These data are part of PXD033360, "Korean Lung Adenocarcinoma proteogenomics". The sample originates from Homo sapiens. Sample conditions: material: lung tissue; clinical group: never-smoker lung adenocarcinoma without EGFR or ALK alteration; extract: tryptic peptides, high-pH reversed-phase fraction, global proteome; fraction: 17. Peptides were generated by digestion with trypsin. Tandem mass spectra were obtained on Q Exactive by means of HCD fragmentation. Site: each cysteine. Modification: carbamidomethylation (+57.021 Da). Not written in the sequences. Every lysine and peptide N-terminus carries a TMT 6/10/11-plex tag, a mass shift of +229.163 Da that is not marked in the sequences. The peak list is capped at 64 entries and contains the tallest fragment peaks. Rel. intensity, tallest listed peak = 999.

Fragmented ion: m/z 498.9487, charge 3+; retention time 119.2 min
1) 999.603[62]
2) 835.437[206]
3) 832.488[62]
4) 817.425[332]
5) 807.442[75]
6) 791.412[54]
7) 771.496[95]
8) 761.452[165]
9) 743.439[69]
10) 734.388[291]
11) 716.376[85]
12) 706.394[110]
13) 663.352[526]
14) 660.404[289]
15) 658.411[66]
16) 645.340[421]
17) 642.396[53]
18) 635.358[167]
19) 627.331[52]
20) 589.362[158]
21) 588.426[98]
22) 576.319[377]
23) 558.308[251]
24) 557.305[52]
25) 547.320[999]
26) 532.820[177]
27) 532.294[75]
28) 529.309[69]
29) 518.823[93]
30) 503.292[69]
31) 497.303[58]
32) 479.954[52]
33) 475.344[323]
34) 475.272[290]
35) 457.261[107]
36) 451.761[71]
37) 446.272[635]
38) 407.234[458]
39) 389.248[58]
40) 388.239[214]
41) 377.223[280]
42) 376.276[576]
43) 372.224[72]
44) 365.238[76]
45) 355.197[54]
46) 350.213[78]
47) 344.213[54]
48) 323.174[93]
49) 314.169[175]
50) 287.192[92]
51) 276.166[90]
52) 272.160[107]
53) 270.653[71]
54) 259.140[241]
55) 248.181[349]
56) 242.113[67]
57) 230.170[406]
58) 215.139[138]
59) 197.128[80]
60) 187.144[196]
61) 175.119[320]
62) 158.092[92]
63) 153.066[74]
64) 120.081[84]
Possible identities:
- GTSTSATLTGLTR (0.99)
Modified residues: only the fixed ones; Calculated mass: 1493.8252 Da; Precursor error: -0.6 ppm; Bond coverage: 12 of 12; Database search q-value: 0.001; Taxon: Homo sapiens; Order not shown by the fragments: none
Assigned peaks: 158.092 -> y1-NH3, 175.119 -> y1, 187.144 -> int. TL-CO, 197.128 -> int. TL-H2O, 215.139 -> int. TL, 230.170 -> tag ion, 259.140 -> y2-NH3, 272.160 -> int. LTG, 276.166 -> y2, 287.192 -> b1, 372.224 -> y3-NH3, 388.239 -> b2, 389.248 -> y3, 446.272 -> y4, 457.261 -> b3-H2O, 475.272 -> b3, 529.309 -> y5-H2O, 547.320 -> y5, 558.308 -> b4-H2O, 576.319 -> b4, 635.358 -> a5, 642.396 -> y6-H2O, 645.340 -> b5-H2O, 660.404 -> y6, 663.352 -> b5, 706.394 -> a6, 716.376 -> b6-H2O, 734.388 -> b6, 743.439 -> y7-H2O, 761.452 -> y7, 807.442 -> a7, 817.425 -> b7-H2O, 832.488 -> y8, 835.437 -> b7